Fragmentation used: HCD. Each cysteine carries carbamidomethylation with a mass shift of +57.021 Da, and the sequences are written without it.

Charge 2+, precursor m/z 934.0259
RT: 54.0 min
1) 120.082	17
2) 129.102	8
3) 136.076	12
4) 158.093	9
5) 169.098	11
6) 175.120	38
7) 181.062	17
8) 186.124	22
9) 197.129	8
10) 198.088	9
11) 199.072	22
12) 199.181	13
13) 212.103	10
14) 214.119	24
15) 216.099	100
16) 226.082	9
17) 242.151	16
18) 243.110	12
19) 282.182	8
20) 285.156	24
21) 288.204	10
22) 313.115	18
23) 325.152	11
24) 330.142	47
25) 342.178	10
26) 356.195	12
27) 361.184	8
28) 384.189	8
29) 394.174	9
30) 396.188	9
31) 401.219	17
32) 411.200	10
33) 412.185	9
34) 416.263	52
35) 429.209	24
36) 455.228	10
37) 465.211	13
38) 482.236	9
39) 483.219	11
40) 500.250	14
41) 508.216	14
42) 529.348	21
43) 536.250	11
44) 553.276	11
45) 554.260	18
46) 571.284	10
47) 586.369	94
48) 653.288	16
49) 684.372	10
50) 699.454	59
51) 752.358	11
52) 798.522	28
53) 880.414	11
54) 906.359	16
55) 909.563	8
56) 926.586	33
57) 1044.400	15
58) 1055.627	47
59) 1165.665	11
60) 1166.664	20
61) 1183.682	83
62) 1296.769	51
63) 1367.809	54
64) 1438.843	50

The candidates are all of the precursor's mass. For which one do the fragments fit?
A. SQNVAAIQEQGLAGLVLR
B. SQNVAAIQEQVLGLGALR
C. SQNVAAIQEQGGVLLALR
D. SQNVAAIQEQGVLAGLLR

B
b and y ion matches: 15 for A, 19 for B, 15 for C and 16 for D.

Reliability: 99%
Assignments: 158.09 is y1-17, 175.12 is y1, 186.12 is NV-28 internal, 198.09 is b2-18, 199.07 is b2-17, 214.12 is NV internal, 216.10 is b2, 242.15 is IQ internal, 243.11 is QN internal, 285.16 is NVA internal, 288.20 is y2, 313.12 is b3-17, 330.14 is b3, 342.18 is QNV internal, 356.20 is NVAA internal, 401.22 is a4, 411.20 is b4-18, 412.19 is b4-17, 416.26 is y4, 429.21 is b4, 482.24 is b5-18, 483.22 is b5-17, 500.25 is b5, 529.35 is y5, 553.28 is b6-18, 554.26 is b6-17, 571.28 is b6, 586.37 is y6, 684.37 is b7, 699.45 is y7, 798.52 is y8, 909.56 is y9-17, 926.59 is y9, 1055.63 is y10, 1165.67 is y11-18, 1166.66 is y11-17, 1183.68 is y11, 1296.77 is y12, 1367.81 is y13, 1438.84 is y14